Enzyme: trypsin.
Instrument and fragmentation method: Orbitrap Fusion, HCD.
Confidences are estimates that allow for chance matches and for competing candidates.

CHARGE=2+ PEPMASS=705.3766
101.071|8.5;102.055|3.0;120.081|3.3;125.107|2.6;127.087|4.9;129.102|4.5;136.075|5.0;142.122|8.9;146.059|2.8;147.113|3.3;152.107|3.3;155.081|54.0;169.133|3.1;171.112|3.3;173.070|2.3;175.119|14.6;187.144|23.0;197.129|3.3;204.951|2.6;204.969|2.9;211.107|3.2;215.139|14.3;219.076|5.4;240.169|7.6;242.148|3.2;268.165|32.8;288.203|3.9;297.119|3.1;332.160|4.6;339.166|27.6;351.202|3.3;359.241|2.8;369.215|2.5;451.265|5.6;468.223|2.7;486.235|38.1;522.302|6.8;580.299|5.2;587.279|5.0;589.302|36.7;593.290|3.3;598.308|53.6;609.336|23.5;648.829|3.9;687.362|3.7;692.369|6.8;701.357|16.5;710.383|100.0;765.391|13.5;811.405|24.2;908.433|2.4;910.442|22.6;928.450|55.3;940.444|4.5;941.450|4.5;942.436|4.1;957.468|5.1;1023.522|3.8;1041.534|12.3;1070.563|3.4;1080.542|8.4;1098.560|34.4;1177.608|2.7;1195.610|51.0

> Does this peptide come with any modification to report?
Yes. The peptide carries the following: dioxidation on W6.

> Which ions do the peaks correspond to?
175.12: y1, 288.20: y2, 451.27: y3, 522.30: y4, 609.34: y5, 710.38: y6, 928.45: y7, 1041.53: y8, 1098.56: y9, 1195.61: y10, 598.31: y10^2+, 648.83: y11^2+, 215.14: b2, 369.22: b4, 692.37: y6-H2O, 910.44: y7-H2O, 1023.52: y8-H2O, 1080.54: y9-H2O, 1177.61: y10-H2O, 589.30: y10-H2O^2+, 197.13: b2-H2O, 351.20: b4-H2O, 187.14: a2, 127.09: int PG-CO, 155.08: int PG, 171.11: int GL, 268.17: int PGL, 332.16: int LW[+31.9898], 486.24: int PGLW[+31.9898], 587.28: int PGLW[+31.9898]T, 136.08: immonium Y

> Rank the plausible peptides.
LTPGLW[+31.9898]TSAYLR
Posterior probability: 90%
Other contenders: none close